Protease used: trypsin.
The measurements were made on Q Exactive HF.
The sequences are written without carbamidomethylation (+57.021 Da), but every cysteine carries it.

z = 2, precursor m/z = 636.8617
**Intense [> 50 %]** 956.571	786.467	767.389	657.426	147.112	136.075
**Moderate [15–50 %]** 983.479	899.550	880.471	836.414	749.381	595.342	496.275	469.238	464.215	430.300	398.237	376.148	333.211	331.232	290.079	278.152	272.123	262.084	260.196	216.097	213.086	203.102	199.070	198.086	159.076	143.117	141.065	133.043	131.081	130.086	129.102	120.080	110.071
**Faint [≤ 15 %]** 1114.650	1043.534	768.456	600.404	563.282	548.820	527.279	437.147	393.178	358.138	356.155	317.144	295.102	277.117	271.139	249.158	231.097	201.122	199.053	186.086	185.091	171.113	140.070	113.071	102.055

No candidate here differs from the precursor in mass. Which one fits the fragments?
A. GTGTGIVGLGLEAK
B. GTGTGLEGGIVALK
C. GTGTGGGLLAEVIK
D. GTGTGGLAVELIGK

B, which is GTGTGLEGGIVALK.

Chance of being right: 99%
Peak annotations:
786.467: y8
657.426: y7
147.112: y1
956.571: y10
159.076: b2
331.232: y3
129.102: y1-H2O
198.086: b3-H2O
131.081: a2
130.086: y1-NH3
430.300: y4
899.550: y9
260.196: y2
469.238: b6-H2O
141.065: b2-H2O
143.117: int GL-CO
216.097: b3
356.155: b5-H2O
600.404: y6
548.820: y12-H2O 2+
317.144: b4
102.055: immonium E
768.456: y8-H2O
1114.650: y12
171.113: int GL